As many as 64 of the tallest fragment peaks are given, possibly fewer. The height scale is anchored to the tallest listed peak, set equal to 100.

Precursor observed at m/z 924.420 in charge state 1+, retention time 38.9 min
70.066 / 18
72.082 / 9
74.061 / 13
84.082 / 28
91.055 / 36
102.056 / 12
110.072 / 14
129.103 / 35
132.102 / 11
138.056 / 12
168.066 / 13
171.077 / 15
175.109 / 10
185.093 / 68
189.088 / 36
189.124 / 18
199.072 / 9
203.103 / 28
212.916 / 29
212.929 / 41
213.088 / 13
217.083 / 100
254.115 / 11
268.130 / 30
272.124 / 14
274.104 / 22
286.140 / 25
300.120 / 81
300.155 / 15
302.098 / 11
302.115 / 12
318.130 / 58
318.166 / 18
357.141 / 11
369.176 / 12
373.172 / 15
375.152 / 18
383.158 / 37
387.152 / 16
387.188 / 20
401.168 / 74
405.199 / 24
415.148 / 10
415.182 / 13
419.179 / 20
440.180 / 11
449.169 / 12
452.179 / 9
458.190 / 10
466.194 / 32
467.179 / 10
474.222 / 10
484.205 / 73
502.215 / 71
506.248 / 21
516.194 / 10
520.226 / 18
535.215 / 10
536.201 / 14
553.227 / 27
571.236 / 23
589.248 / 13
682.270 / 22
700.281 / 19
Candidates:
#1 SETTTSEGL (99%)
PTMs: none
Calculated mass: 923.4084 Da
Matched intensity: 38%
Bond coverage: 7 of 8
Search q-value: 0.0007
Source protein: KAT8 regulatory NSL complex subunit 1 (KANSL1, Q7Z3B3)
Position in protein: 359-367
Taxon: Homo sapiens
Neutral mass: 923.413 Da
Residues whose order the peaks leave open: S1-E2
Peak identities: 132.102 is y1; 189.124 is y2; 318.166 is y3; 405.199 is y4; 506.248 is y5; 217.083 is b2; 318.130 is b3; 419.179 is b4; 520.226 is b5; 300.155 is y3-H2O; 387.188 is y4-H2O; 401.168 is b4-H2O; 502.215 is b5-H2O; 589.248 is b6-H2O; 189.088 is a2; 274.104 is internal SEG; 375.152 is internal TSEG; 74.061 is T immonium; 102.056 is E immonium

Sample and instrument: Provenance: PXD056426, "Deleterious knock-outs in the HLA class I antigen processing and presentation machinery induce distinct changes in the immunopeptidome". Species sampled: Homo sapiens. Recorded for this sample: strain: HAP1; material: cultured cells; extract: HLA class I immunopeptides (W6/32 immunoprecipitation). A protease was not used on the sample before the peptides were measured. The instrument in this experiment was Q Exactive HF; ions were fragmented by HCD.